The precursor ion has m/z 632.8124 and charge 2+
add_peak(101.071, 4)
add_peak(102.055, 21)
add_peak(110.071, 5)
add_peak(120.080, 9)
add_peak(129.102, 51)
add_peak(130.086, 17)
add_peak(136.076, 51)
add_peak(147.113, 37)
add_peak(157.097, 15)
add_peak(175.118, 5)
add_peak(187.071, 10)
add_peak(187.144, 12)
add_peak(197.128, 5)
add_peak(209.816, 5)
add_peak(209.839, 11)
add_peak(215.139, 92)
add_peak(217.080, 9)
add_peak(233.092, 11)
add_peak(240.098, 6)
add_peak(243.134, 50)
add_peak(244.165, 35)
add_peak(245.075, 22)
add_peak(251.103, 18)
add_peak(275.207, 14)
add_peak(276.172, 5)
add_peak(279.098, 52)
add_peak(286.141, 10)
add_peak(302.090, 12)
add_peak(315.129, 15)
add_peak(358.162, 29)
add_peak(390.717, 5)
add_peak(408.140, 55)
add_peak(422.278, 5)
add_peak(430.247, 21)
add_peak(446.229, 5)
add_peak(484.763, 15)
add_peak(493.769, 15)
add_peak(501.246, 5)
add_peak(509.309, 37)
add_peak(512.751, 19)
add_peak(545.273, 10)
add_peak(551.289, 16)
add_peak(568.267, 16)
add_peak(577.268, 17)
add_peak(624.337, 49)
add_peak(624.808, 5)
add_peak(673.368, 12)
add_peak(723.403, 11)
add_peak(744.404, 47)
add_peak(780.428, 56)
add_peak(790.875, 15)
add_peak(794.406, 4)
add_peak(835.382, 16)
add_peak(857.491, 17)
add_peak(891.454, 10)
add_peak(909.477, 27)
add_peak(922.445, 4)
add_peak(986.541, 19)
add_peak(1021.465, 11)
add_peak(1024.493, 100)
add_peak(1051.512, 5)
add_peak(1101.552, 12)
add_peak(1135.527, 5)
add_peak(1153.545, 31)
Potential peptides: {"YDEIAKDWPK": "99%"}
Elemental formula: C59H85N13O18 | Explained intensity: 44% | Protein: Probable nucleoredoxin 1 (At1g60420, O80763) | Species: Arabidopsis thaliana | Observed mass: 1263.610 Da | Order taken from the database: none
Explained peaks:
add_peak(101.071, 4) = ?
add_peak(102.055, 21) = Imm-E
add_peak(110.071, 5) = ?
add_peak(120.080, 9) = ?
add_peak(129.102, 51) = y1-H2O
add_peak(130.086, 17) = y1-NH3
add_peak(136.076, 51) = Imm-Y
add_peak(147.113, 37) = y1
add_peak(157.097, 15) = ?
add_peak(175.118, 5) = ?
add_peak(187.071, 10) = ?
add_peak(187.144, 12) = ?
add_peak(197.128, 5) = ?
add_peak(209.816, 5) = ?
add_peak(209.839, 11) = ?
add_peak(215.139, 92) = ?
add_peak(217.080, 9) = ?
add_peak(233.092, 11) = ?
add_peak(240.098, 6) = ?
add_peak(243.134, 50) = ?
add_peak(244.165, 35) = y2
add_peak(245.075, 22) = ?
add_peak(251.103, 18) = a2
add_peak(275.207, 14) = ?
add_peak(276.172, 5) = ?
add_peak(279.098, 52) = b2
add_peak(286.141, 10) = ?
add_peak(302.090, 12) = ?
add_peak(315.129, 15) = ?
add_peak(358.162, 29) = int. DEI
add_peak(390.717, 5) = ?
add_peak(408.140, 55) = b3
add_peak(422.278, 5) = ?
add_peak(430.247, 21) = y3
add_peak(446.229, 5) = ?
add_peak(484.763, 15) = y8-H2O^2
add_peak(493.769, 15) = y8^2
add_peak(501.246, 5) = int. AKDW
add_peak(509.309, 37) = ?
add_peak(512.751, 19) = ?
add_peak(545.273, 10) = y4
add_peak(551.289, 16) = y9^2
add_peak(568.267, 16) = ?
add_peak(577.268, 17) = ?
add_peak(624.337, 49) = ?
add_peak(624.808, 5) = ?
add_peak(673.368, 12) = y5
add_peak(723.403, 11) = ?
add_peak(744.404, 47) = y6
add_peak(780.428, 56) = ?
add_peak(790.875, 15) = ?
add_peak(794.406, 4) = ?
add_peak(835.382, 16) = b7
add_peak(857.491, 17) = y7
add_peak(891.454, 10) = ?
add_peak(909.477, 27) = ?
add_peak(922.445, 4) = ?
add_peak(986.541, 19) = y8
add_peak(1021.465, 11) = b8
add_peak(1024.493, 100) = ?
add_peak(1051.512, 5) = ?
add_peak(1101.552, 12) = y9
add_peak(1135.527, 5) = ?
add_peak(1153.545, 31) = ?

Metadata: The origin of the sample is Arabidopsis thaliana. Sample details: strain: Columbia-0; genotype: wild type. The proteins had been digested by trypsin. The instrument was Q Exactive HF, and the fragmentation method was HCD.